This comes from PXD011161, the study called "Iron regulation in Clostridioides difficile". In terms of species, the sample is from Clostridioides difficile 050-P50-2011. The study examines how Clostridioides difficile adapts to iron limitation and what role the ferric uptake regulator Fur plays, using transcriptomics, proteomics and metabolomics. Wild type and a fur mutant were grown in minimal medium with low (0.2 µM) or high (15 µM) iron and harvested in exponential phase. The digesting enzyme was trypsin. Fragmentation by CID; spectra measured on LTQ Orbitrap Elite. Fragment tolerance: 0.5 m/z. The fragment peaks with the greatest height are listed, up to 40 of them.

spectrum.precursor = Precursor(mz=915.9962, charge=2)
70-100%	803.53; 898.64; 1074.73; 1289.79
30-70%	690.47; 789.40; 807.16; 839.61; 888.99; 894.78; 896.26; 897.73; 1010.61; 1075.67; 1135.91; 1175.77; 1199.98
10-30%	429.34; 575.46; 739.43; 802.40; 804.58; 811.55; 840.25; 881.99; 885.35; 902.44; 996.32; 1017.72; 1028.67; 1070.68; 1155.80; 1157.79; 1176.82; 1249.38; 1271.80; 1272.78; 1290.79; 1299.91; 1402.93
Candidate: ISDIINTGTIIDAEISR
Assignment confidence: 99%
Precursor mass error: +2.4 ppm | Bond coverage: 8 of 16 | Source protein: Diadenylate cyclase (ybbP, A0A031WEK5) | Position in protein: 150-166 | Observed mass: 1829.978 Da | Order taken from the database: I1-I4, T9-I10, A13-R17
Ion assignments:
575.46 → y5
690.47 → y6
803.53 → y7
1017.72 → y9
1074.73 → y10
1175.77 → y11
1289.79 → y12
1402.93 → y13
429.34 → b4
1028.67 → b10
1157.79 → y11-H2O
1271.80 → y12-H2O
739.43 → b7-H2O
804.58 → y7+i
1075.67 → y10+i
1176.82 → y11+i
1290.79 → y12+i